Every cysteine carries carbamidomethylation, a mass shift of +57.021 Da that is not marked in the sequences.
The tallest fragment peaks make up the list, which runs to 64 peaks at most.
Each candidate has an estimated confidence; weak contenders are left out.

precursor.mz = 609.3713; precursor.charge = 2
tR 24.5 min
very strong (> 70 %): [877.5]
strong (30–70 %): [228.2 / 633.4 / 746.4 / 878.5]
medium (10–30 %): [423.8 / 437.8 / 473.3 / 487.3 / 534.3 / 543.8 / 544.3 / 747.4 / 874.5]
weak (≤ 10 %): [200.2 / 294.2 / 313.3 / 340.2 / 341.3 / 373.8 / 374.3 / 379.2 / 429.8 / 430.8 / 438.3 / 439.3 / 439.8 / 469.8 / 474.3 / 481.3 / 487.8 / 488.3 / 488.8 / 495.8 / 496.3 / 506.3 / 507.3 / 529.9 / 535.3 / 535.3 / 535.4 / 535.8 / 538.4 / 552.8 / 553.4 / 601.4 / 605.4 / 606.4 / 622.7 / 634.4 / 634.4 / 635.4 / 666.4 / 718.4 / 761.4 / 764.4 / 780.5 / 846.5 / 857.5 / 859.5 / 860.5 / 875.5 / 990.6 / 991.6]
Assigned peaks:
y4: 481.3
y5: 538.4
y6: 666.4
y7: 780.5
y8: 877.5
y9: 990.6
b2: 228.2
b4: 438.3
b8: 874.5
b8 2+: 437.8
y8-H2O: 859.5
b5-H2O: 534.3
b8-NH3: 857.5
a2: 200.2
a3: 313.3
b8 13C: 875.5
y8 13C: 878.5
Rank 1: LNIPNKGHVLL (99%)
Formula: C56H96N16O14
Calculated mass: 1216.7292 Da
Precursor error: -0.9 ppm
Matched intensity: 44%
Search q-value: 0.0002
Organism: Homo sapiens
Observed mass: 1216.728 Da
Stretches of unproven order: L1-N2, V9-L11

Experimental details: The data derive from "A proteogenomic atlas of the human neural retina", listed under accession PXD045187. The sample originates from Homo sapiens. Recorded for this sample: material: neural retina; clinical group: healthy (no visual impairment). Enzyme used for proteolysis: chymotrypsin. Instrument of acquisition: timsTOF Pro 2. Fragments were measured at unit resolution, so match them within 0.5 m/z.